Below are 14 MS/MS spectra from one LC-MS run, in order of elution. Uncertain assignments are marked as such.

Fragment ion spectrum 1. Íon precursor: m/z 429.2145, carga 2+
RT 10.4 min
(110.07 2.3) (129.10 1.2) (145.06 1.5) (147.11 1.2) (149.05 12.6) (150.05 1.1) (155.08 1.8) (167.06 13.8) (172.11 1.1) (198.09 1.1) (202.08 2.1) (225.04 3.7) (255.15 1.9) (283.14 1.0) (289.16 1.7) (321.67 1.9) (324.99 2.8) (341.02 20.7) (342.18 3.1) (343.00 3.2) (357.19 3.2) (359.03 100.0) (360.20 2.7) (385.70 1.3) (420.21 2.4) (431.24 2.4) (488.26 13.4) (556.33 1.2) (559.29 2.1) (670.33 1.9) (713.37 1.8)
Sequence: SGAT(-h2o)AGAAGGR, probability 0.85
Molecular formula: C33H56N14O13; Share of listed intensity explained: 17%; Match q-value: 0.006; Protein: T-complex protein 1 subunit delta (CCT4, P50991); Location: 9-19; Stretches of unproven order: G9-R11
Annotation: y6 at 488.26, y9 2+ at 357.19, y4 at 360.20, precursor-H2O 2+ at 420.21, y5 at 431.24, y7 at 559.29, y8 2+ at 321.67, y9 at 713.37, y3 at 289.16, b2 at 145.06, y10 2+ at 385.70, b3-H2O at 198.09

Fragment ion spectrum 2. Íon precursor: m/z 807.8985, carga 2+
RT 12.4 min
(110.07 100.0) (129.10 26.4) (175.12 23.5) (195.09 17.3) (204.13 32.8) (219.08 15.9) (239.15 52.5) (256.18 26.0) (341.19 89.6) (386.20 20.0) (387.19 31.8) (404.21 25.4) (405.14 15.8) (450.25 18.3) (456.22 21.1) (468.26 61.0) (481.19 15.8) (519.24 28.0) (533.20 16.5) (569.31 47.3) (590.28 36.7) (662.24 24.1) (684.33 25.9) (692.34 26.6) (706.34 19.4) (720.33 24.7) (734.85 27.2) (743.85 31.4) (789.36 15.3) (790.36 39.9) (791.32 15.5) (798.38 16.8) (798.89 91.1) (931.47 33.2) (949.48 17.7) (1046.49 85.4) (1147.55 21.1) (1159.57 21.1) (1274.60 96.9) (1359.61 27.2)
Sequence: VRPDYTAQN(deam)LDHGK, probability 0.99
Molecular formula: C69H107N21O24; Share of listed intensity explained: 68%; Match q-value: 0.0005; Protein: Small ribosomal subunit protein mS34 (MRPS34, P82930); Location: 100-113; Stretches of unproven order: V1-R2, P3-D4, Y5-Q8
Annotation: Imm-H at 110.07, b11 at 1274.60, precursor-H2O 2+ at 798.89, y3 at 341.19, b9 at 1046.49, b4 at 468.26, b2-NH3 at 239.15, y5 at 569.31, b8 at 931.47, y2 at 204.13, y12 at 1359.61, b13 2+ at 734.85, y1-H2O at 129.10, b2 at 256.18, y6 at 684.33, y10 at 1147.55, b10 at 1159.57, y4 at 456.22, b12 2+ at 706.34, b4-H2O at 450.25, HG internal at 195.09

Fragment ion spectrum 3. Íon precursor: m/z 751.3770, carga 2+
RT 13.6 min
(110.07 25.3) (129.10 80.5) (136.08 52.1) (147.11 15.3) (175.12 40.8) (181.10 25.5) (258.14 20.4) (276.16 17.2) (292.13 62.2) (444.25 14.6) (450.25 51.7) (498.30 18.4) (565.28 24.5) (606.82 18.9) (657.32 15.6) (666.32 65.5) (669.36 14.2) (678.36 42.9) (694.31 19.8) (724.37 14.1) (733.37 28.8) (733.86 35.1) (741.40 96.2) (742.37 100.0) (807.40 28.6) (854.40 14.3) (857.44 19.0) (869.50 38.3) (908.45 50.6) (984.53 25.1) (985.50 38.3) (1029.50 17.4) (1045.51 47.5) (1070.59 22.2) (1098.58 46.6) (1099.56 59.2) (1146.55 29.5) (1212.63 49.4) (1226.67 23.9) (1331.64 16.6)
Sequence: (ac)-KGQTHTLEDFQR, probability 0.90
Molecular formula: C64H100N20O22; Share of listed intensity explained: 36%; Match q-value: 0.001; Protein: 3-hydroxyacyl-CoA dehydrogenase type-2 (HSD17B10, Q99714); Location: 105-116; Stretches of unproven order: G2-Q3, F10-Q11
Annotation: precursor-H2O 2+ at 742.37, y11 2+ at 666.32, y3 at 450.25, y7 at 908.45, y8 at 1045.51, y1 at 175.12, y9 at 1146.55, y6 at 807.40, Imm-H at 110.07, y4 at 565.28, y5 at 694.31, y11 at 1331.64, y11-H2O 2+ at 657.32

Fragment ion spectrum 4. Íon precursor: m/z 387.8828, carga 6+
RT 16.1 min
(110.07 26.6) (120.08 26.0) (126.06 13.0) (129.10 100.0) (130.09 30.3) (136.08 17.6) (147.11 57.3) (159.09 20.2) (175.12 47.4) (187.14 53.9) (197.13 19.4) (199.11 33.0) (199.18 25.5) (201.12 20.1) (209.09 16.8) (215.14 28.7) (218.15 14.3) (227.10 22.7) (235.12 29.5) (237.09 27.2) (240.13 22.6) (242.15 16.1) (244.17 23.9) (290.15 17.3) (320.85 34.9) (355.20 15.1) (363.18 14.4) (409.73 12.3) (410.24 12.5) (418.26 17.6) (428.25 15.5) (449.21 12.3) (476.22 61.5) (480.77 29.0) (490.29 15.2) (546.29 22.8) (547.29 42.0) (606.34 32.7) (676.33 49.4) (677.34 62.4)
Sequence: TLLQKPHVDITDPEKPHQPK picked at isotope +1, probability 0.60; TLLQ(deam)KPHVDITDPEKPHQPK, probability 0.10
Annotation for the first candidate: y1-H2O at 129.10, y1 at 147.11, a2 at 187.14, y8 3+ at 320.85, y5 at 606.34, y1-NH3 at 130.09, y8 2+ at 480.77, b2 at 215.14, Imm-H at 110.07, y2 at 244.17, b2-H2O at 197.13, y3-NH3 at 355.20, PHQ internal at 363.18, PHVD internal at 449.21

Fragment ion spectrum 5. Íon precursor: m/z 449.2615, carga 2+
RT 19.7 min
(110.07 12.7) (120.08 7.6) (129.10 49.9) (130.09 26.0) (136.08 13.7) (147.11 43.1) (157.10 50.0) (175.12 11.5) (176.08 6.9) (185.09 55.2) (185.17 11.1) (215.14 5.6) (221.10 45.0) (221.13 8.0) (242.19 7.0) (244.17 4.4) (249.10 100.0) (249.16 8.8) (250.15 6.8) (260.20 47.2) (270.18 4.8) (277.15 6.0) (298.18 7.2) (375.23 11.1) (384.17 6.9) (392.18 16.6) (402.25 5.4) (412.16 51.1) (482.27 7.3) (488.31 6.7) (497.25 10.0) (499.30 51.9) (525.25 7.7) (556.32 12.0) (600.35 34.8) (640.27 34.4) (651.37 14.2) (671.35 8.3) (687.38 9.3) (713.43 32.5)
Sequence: (+26)-SAITPGGLR, probability 0.80
Annotation: b2 at 185.09, y5 at 499.30, a2 at 157.10, y6 at 600.35, y7 at 713.43, y1 at 175.12, y5-NH3 at 482.27, b3 at 298.18, y5 2+ at 250.15, y4 at 402.25, a3 at 270.18

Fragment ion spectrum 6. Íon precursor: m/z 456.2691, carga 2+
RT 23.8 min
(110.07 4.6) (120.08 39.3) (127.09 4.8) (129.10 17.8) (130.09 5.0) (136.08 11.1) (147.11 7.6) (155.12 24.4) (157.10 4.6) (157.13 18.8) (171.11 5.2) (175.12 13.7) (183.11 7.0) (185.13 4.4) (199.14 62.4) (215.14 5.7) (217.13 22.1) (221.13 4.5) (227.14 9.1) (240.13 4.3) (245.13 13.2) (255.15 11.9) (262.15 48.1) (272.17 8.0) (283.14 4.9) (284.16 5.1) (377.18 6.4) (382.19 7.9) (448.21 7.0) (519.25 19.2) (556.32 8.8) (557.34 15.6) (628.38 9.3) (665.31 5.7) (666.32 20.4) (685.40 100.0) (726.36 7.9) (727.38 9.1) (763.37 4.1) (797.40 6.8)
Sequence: (+26)-TVGATALPR, probability 0.80
Annotation: y7 at 685.40, a2 at 199.14, y5 at 557.34, y1 at 175.12, y2-NH3 at 255.15, y6 at 628.38, b2 at 227.14, y2 at 272.17, b3 at 284.16

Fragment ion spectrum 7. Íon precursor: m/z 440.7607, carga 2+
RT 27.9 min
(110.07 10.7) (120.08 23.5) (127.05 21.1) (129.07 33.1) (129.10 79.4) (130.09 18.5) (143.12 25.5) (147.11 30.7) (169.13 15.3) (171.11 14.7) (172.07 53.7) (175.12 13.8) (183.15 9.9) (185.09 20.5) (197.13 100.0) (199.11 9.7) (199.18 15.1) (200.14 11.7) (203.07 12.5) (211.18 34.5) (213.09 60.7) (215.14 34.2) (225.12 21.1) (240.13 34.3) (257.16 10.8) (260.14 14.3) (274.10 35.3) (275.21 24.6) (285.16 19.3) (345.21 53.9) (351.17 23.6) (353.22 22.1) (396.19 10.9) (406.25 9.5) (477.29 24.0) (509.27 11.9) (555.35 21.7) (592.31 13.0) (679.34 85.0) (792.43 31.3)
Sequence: (+26)-EGIPLPTK, probability 0.85
Share of listed intensity explained: 26%; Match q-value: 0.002; Protein: Large ribosomal subunit protein uL11m (MRPL11, Q9Y3B7); Location: 62-69; Stretches of unproven order: E1-G2, P4-L5, P6-T7
Annotation: y1-H2O at 129.10, b2 at 213.09, y3 at 345.21, y1 at 147.11, y5 at 555.35, a2 at 185.09, y1-NH3 at 130.09

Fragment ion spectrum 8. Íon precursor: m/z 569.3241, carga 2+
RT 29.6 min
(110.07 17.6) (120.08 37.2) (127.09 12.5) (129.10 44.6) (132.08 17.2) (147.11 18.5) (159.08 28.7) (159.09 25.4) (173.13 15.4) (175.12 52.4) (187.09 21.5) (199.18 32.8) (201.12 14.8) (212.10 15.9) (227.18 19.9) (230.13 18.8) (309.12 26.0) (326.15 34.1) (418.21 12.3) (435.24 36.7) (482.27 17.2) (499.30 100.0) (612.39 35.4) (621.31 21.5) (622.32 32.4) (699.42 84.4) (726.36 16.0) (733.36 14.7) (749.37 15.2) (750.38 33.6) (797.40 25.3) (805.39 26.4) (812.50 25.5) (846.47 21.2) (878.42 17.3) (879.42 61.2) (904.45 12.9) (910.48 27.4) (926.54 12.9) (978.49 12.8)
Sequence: (+26)-QGNLSLPLNR, probability 0.80
Annotation: y4 at 499.30, y6 at 699.42, y1 at 175.12, y5 at 612.39, b3 at 326.15, b6-NH3 at 622.32, b3-NH3 at 309.12, y7 at 812.50, y4-NH3 at 482.27, b2 at 212.10, LS-CO internal at 173.13, LS internal at 201.12, y8 at 926.54, a1 at 127.09

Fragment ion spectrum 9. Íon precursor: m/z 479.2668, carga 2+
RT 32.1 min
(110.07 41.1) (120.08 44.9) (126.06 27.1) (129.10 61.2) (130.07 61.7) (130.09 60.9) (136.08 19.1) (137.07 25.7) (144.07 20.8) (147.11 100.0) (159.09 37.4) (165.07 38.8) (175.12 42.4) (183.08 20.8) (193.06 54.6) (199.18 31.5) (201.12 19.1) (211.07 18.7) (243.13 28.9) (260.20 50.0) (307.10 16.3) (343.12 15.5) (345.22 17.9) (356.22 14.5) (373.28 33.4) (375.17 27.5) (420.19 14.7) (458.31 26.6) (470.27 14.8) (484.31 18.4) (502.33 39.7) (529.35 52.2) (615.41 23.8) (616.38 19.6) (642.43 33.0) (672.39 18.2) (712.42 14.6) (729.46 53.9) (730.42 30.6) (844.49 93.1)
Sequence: (ac)-EGNLELLK, probability 0.90
Molecular formula: C42H72N10O15; Share of listed intensity explained: 39%; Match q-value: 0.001; Protein: Small ribosomal subunit protein mS35 (MRPS35, P82673); Location: 100-107; Stretches of unproven order: E1-G2
Annotation: y1 at 147.11, y1-H2O at 129.10, y1-NH3 at 130.09, y6 at 729.46, y2 at 260.20, y4 at 502.33, y3 at 373.28, y5 at 615.41, a1 at 144.07, b2-H2O at 211.07, y4-H2O at 484.31, b3 at 343.12, precursor-H2O 2+ at 470.27, y6-NH3 at 712.42, y6-H2O 2+ at 356.22

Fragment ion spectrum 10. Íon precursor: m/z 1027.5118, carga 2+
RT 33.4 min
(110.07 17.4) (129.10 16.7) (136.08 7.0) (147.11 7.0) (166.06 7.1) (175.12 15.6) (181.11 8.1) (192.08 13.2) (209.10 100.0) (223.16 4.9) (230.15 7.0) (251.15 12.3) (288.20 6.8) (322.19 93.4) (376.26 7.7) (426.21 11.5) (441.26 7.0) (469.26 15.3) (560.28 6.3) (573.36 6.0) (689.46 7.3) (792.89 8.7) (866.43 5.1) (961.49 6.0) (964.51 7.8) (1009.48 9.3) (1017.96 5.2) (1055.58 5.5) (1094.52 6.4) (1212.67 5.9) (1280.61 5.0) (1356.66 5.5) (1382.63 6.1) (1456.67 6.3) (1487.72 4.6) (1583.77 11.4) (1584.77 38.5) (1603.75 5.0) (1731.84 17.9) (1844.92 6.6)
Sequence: AHIFPMADDYSDSLITKK picked at isotope +2, probability 0.90
Molecular formula: C92H142N22O29S; Share of listed intensity explained: 66%; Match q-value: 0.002; Protein: 5-aminolevulinate synthase, non-specific, mitochondrial (ALAS1, P13196); Location: 226-243; Stretches of unproven order: A1-H2, P5-D12, S13-I15, T16-K17
Annotation: b2 at 209.10, b3 at 322.19, y14 iso1 at 1584.77, Imm-H at 110.07, y1-H2O at 129.10, b4 at 469.26, HI internal at 251.15, y14 at 1583.77, a2 at 181.11, y3 at 376.26, y6 at 689.46, y1 at 147.11, a4 at 441.26, Imm-Y at 136.08, TK internal at 230.15, HI-CO internal at 223.16

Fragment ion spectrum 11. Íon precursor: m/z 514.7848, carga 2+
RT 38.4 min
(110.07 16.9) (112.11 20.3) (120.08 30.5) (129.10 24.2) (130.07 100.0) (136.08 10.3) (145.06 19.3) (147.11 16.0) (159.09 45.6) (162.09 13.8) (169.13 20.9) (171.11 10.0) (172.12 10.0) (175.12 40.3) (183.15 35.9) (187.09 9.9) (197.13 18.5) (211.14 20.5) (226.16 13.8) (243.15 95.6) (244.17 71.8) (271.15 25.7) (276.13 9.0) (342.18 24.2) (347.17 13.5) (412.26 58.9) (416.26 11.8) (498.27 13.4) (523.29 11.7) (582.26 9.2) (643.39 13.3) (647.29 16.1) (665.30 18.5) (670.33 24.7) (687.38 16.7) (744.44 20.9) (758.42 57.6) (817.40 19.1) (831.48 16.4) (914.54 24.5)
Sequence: (+26)-LMAFQPAPK, probability 0.85
Share of listed intensity explained: 47%; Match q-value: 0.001; Protein: Pyrroline-5-carboxylate reductase 2 (PYCR2, Q96C36); Location: 108-116; Stretches of unproven order: L1-M2, F4-Q5, P6-A7
Annotation: a2 at 243.15, y2 at 244.17, y4 at 412.26, y7 at 758.42, Imm-F at 120.08, b2 at 271.15, y1-H2O at 129.10, b3 at 342.18, a1 at 112.11, y6 at 687.38, y1 at 147.11, y2-H2O at 226.16, AFQ internal at 347.17, y5-NH3 at 523.29, FQ internal at 276.13

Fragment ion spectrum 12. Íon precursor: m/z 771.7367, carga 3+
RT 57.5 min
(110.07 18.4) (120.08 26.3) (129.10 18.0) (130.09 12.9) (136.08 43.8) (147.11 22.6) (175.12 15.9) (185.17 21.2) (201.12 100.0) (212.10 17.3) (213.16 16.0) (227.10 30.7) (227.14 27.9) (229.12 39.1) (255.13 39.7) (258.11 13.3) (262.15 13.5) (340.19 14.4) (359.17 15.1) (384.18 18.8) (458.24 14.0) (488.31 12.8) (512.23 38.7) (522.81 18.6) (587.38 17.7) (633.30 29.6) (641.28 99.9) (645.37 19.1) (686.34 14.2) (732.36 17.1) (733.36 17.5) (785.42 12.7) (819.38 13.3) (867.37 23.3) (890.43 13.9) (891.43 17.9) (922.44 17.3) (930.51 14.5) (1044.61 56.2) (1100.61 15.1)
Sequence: (+26)-VEEQEPELTSTPNFVVEVIK, probability 0.40
Annotation: VE-CO internal at 201.12, b5 at 641.28, y9 at 1044.61, b2 at 255.13, VE internal at 229.12, b4 at 512.23, EP internal at 227.10, a2 at 227.14, Imm-F at 120.08, b7 at 867.37, y1 at 147.11, VI-CO internal at 185.17, b3 at 384.18, y9 2+ at 522.81, y1-H2O at 129.10, y5 at 587.38, PN internal at 212.10, VI internal at 213.16, PNF internal at 359.17, PEL internal at 340.19, PNFV internal at 458.24, EQ internal at 258.11, y1-NH3 at 130.09, y4 at 488.31

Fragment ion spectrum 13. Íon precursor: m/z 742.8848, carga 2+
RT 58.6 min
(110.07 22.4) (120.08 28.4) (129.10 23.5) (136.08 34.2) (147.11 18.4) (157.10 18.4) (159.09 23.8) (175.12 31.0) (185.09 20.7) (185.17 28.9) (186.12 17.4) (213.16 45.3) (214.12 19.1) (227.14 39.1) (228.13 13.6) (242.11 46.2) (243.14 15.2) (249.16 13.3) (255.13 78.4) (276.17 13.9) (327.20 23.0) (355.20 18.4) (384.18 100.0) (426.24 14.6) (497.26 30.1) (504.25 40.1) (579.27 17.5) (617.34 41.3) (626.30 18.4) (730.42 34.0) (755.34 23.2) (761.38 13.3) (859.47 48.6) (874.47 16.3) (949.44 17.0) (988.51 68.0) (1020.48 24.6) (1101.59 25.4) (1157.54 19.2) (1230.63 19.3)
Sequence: (+26)-LDELEELLTNNR, probability 0.90
Share of listed intensity explained: 53%; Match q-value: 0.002; Protein: NADH dehydrogenase [ubiquinone] iron-sulfur protein 2, mitochondrial (NDUFS2, O75306); Location: 255-266; Stretches of unproven order: L1-D2, T9-N11
Annotation: b3 at 384.18, b2 at 255.13, y8 at 988.51, y7 at 859.47, y5 at 617.34, y4 at 504.25, a2 at 227.14, y6 at 730.42, y1 at 175.12, b4 at 497.26, y9 at 1101.59, b6 at 755.34, y10 at 1230.63, b5 at 626.30, EL internal at 243.14

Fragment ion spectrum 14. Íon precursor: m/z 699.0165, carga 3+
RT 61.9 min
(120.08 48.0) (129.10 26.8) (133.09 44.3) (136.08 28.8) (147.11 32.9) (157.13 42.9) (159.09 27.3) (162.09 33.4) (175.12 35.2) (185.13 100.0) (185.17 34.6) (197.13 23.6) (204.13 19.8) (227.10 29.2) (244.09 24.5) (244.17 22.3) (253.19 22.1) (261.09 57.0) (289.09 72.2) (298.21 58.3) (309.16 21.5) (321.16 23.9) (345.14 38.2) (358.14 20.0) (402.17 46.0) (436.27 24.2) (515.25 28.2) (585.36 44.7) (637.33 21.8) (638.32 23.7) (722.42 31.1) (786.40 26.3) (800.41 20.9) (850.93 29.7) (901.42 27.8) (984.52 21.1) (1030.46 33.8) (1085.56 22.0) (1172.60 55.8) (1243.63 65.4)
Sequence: (+26)-DM(ox)IILPEMVGSMVGVYNGK, probability 0.40
Annotation: b2 at 289.09, a2 at 261.09, b3 at 402.17, y1 at 147.11, Imm-Y at 136.08, b4 at 515.25, y1-H2O at 129.10, y6 at 637.33, PEM internal at 358.14, y2 at 204.13

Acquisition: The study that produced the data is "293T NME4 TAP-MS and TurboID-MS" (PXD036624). Source species: Homo sapiens. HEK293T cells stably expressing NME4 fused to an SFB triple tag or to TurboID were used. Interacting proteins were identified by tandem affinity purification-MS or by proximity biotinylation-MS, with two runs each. Sample details: strain: HEK293T; material: cells; treatment: bait: NME4. Protease used: trypsin. The fragmentation method was HCD, and the measurements were made on Q Exactive HF.